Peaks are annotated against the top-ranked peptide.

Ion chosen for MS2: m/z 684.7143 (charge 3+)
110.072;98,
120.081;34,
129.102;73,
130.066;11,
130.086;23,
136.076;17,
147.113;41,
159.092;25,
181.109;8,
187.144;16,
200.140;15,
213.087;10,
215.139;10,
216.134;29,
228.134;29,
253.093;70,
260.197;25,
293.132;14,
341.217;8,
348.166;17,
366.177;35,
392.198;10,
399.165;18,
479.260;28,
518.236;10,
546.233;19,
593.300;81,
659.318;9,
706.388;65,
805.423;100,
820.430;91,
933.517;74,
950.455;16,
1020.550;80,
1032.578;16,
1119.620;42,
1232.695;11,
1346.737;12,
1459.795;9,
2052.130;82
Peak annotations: 110.072 (Imm-H) | 120.081 (Imm-F) | 129.102 (y_1-H2O) | 130.086 (y_1-NH3) | 147.113 (y_1) | 159.092 (Imm-W) | 200.140 (internal IN-CO) | 213.087 (internal PD) | 216.134 (internal SK) | 228.134 (internal IN) | 253.093 (b_2) | 260.197 (y_2) | 341.217 (internal IIN) | 348.166 (b_3-H2O) | 366.177 (b_3) | 399.165 (internal PDW) | 479.260 (b_4) | 546.233 (internal PDWF) | 593.300 (b_5) | 659.318 (internal PDWFL) | 706.388 (b_6) | 805.423 (y_6) | 820.430 (b_7) | 933.517 (b_8) | 1020.550 (y_8) | 1032.578 (b_9) | 1119.620 (b_10) | 1232.695 (y_10) | 1346.737 (y_11) | 1459.795 (b_13) | 2052.130 (p)
Putative peptide: HDIININLVSKPDWFLK [99%]
Chemical formula: C97H150N24O25
Precursor mass error: +0.3 ppm
Backbone bonds with an ion: 13 of 16
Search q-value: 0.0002
Organism: Danio rerio
Neutral mass: 2051.121 Da
Stretches of unproven order: H1-D2, P12-D13, W14-F15

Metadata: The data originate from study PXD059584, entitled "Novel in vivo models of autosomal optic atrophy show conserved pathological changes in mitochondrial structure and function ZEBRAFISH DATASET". Sample organism: Danio rerio. Conditions of this sample: material: larval heads. The proteins underwent trypsin digestion. These spectra were measured on Q Exactive. Peaks come from MaxQuant's processed lists, in which most multiply charged fragments are given as 1+.